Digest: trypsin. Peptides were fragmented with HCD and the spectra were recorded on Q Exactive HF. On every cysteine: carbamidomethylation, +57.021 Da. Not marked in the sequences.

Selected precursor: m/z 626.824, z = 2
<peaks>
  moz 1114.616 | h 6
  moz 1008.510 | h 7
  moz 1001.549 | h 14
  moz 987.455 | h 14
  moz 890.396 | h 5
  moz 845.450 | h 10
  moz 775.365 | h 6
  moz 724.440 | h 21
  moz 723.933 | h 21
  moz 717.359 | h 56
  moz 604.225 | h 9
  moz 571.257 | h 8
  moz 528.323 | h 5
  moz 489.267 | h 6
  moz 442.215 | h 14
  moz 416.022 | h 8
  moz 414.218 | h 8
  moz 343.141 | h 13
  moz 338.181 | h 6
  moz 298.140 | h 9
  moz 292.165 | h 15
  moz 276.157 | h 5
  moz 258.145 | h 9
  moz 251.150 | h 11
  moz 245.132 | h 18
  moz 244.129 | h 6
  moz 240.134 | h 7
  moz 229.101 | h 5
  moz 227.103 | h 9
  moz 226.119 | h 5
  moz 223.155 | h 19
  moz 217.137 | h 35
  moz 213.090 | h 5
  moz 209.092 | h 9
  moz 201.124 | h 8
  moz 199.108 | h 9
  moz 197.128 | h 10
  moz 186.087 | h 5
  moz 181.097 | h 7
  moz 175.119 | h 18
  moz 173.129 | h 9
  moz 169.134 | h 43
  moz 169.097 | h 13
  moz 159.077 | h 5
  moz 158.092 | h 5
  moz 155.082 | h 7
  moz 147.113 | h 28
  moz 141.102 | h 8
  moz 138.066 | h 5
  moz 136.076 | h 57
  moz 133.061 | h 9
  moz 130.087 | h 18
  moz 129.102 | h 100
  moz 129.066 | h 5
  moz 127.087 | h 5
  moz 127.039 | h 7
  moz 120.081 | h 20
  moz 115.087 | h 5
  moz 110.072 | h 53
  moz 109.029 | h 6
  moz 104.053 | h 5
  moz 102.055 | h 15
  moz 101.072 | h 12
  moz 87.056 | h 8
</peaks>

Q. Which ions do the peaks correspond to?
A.
m/z 147.113: y1
m/z 276.157: y2
m/z 489.267: y4
m/z 717.359: y6
m/z 845.450: y7
m/z 1008.510: y8
m/z 245.132: b2
m/z 129.102: y1-H2O
m/z 130.087: y1-NH3
m/z 258.145: y2-H2O
m/z 217.137: a2
m/z 343.141: internal PMN
m/z 442.215: internal PMNV
m/z 571.257: internal PMNVE
m/z 87.056: N immonium
m/z 102.055: E immonium
m/z 104.053: M immonium
m/z 136.076: Y immonium

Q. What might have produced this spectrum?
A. {"LMYKPMNVEK": "99%"}

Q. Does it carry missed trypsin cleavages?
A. No site was missed.

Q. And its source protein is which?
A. High molecular weight rhoptry protein 2 (RhopH2, C0H571), residues 917 to 926.